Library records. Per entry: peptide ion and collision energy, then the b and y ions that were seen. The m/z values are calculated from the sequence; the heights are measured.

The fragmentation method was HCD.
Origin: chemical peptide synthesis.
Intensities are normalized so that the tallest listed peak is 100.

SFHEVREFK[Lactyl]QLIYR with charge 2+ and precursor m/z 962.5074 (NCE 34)
175.119	58	y1
235.108	58	b2
338.182	12	y2
451.266	90	y3
564.350	100	y4
692.409	25	y5
1039.594	38	y7
1168.636	26	y8
1552.848	23	y11

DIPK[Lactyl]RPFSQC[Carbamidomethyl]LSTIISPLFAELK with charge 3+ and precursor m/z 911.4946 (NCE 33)
147.113	6	y1
229.118	22	b2
260.197	10	y2
326.171	3	b3
389.239	12	y3
409.245	5	y7^2
460.277	19	y4
571.304	4	b9^2
607.345	21	y5
682.388	12	b5
707.861	24	b11^2
720.429	6	y6
817.482	64	y7
904.514	90	y8
926.509	14	b7
1013.541	7	b8
1017.598	100	y9
1130.682	29	y10
1141.600	15	b9
1231.730	28	y11
1318.762	33	y12
1414.715	6	b11
1431.846	7	y13

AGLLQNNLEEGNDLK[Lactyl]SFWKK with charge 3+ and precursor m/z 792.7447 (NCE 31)
129.066	7	b2
147.113	6	y1
231.147	1	y3^2
242.150	94	b3
348.197	14	y5^2
355.234	62	b4
483.293	2	b5
562.311	1	y8^2
597.336	1	b6
608.355	2	y4
695.388	5	y5
711.378	1	b7
712.364	1	y11^2
884.939	27	b16^2
947.471	1	y15^2
958.473	1	b17^2
1011.500	100	y16^2
1068.042	53	y17^2
1124.584	4	y18^2
1139.569	5	b11
1768.871	1	b16

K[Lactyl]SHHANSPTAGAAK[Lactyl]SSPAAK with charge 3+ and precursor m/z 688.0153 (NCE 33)
218.150	40	y2
386.240	59	y4
417.696	79	b7^2
560.304	100	y6
760.420	68	y7
831.457	60	y8
959.516	42	y10